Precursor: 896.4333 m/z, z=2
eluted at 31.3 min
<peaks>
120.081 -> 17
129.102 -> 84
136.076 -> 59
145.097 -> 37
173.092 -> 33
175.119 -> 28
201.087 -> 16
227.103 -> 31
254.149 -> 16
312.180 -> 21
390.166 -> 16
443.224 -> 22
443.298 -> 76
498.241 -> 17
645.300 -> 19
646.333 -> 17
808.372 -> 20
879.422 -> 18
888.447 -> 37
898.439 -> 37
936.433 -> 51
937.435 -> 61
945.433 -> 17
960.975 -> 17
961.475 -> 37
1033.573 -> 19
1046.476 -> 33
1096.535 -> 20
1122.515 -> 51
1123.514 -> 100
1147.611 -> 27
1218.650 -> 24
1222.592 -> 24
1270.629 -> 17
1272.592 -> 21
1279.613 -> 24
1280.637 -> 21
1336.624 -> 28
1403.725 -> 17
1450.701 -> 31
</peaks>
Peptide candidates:
1. LTGANGGVWGAYFGEHR, 99%
Modifications: none; Chemical formula: C81H114N24O23; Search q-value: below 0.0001; Source protein: Verru_Chthon cassette protein A (Amuc_0172, B2ULX2); Protein positions: 475-491
Assignments: {"175.12": "y1", "312.18": "y2", "498.24": "y4", "645.30": "y5", "808.37": "y6", "879.42": "y7", "936.43": "y8", "1122.52": "y9", "254.15": "b3-H2O", "120.08": "immonium F", "136.08": "immonium Y"}

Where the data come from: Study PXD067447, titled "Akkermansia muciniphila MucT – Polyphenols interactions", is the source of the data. This sample is of Akkermansia muciniphila ATCC BAA-835 origin. Protease: trypsin. Tandem mass spectra were obtained on Orbitrap Exploris 480 by means of HCD fragmentation.